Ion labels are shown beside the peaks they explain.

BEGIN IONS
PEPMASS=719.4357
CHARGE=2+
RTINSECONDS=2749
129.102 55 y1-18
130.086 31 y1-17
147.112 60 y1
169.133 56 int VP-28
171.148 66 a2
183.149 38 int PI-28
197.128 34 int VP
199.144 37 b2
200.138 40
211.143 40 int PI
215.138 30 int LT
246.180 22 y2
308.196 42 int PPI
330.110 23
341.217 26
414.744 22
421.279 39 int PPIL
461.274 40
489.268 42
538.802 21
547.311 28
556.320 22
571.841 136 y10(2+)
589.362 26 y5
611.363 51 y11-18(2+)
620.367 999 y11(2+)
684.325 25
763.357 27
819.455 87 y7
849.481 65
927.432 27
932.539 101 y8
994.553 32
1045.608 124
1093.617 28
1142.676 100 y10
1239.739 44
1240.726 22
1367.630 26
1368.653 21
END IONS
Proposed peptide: VVPPILTETGK[Carbamidomethyl]VK
Confidence: 70%
Measured neutral mass: 1436.857 Da

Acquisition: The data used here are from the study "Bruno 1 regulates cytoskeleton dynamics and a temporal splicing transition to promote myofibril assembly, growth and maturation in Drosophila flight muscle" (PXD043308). Material from Drosophila melanogaster was analysed. Recorded for this sample: material: flight muscle. The digestion used trypsin. Acquisition: HCD on Q Exactive HF.